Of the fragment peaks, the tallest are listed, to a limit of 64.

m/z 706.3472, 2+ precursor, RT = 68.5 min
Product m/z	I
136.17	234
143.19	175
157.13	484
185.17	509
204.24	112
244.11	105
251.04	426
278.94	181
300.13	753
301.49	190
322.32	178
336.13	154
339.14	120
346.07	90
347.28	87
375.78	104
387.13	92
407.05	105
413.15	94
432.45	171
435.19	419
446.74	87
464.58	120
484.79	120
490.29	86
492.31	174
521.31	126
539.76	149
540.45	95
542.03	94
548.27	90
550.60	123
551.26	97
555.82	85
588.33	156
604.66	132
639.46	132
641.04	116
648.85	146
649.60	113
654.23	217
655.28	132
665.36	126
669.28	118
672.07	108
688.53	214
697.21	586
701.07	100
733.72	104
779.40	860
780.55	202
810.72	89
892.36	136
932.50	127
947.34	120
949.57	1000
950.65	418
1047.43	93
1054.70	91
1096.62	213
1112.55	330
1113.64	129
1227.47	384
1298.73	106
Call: LADYGINDDFIR
Assignment confidence: 99%
Modified residues: none | Molecular formula: C63H94N16O21 | Monoisotopic mass: 1410.6779 Da | Intensity explained: 54% | Bonds covered: 8 of 11 | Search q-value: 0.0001
Fragment annotation: 136.17: immonium Y, 157.13: a2 or y1-H2O, 185.17: b2, 300.13: b3, 435.19: y3, 446.74: y7(2+), 492.31: a5, 665.36: y5, 697.21: parent-H2O(2+), 779.40: y6, 780.55: y6 13C, 892.36: y7, 932.50: y8-NH3, 949.57: y8, 950.65: y8 13C, 1112.55: y9, 1113.64: y9 13C, 1227.47: y10, 1298.73: y11

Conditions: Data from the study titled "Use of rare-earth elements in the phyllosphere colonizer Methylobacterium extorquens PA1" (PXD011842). Biological source: Methylorubrum extorquens PA1. Sample conditions: strain: PA1; material: bacterial cells; setting: in planta (Arabidopsis thaliana phyllosphere). Proteolysis was carried out with trypsin. Which instrument and fragmentation? Orbitrap Fusion and HCD. Fragments were measured at unit resolution, so match them within 0.5 m/z.